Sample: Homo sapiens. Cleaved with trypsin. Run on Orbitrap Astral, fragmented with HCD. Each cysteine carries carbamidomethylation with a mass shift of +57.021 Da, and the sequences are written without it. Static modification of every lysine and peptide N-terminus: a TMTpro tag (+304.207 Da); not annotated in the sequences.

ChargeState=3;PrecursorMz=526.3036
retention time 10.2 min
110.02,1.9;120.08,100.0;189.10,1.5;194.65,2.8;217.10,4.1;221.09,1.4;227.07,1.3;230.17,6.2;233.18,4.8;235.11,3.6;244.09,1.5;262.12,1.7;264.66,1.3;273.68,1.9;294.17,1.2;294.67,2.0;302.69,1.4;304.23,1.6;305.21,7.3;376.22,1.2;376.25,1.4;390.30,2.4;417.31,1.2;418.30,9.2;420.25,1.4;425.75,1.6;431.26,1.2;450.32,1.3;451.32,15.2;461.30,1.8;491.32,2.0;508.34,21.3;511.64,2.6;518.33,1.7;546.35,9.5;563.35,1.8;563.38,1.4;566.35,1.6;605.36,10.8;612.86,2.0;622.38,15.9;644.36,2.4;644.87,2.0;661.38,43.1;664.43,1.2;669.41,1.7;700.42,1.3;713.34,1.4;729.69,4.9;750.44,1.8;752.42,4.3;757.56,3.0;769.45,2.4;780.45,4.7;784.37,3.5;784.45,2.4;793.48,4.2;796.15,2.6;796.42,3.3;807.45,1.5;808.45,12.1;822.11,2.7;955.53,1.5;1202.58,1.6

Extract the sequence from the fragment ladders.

The precursor's neutral mass is 1575.889 Da, given m/z 526.3036 and charge 3+.

Reading from the C-terminal end, the y series starts at water plus a proton (19.018):
y1 451.32: +432.30 = K(+304.21)
y2 508.34: +57.02 = G
y3 622.38: +114.04 = N
y4 769.45: +147.07 = F
Delta (MH+ - last y): 807.45 = an unresolved gap

b series (read from the N-terminus; start 1.007, a proton):
b1 418.30: +417.29 = L/I with the terminal +304.21
b2 546.35: +128.05 = Q
b3 661.38: +115.03 = D
b4 808.45: +147.07 = F
b5 955.53: +147.08 = F
Between the last b ion and the whole peptide (MH+ - H2O): 603.36 = an unresolved gap

So the match is LQDFFNGK, and its mass works out to 1575.891 Da. Caveat: nothing in these steps tells L from I.

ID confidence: high, 99%
Interpreted peaks:
ion	m/z
imm. F	120.08
FN internal	262.12
whole tag	305.21
a1	390.30
b1	418.30
y1	451.32
y2-NH3	491.32
y2	508.34
b2	546.35
y3-NH3	605.36
y3	622.38
b3-NH3	644.36
b3	661.38
y4-NH3	752.42
y4	769.45
a4	780.45
b4	808.45
b5	955.53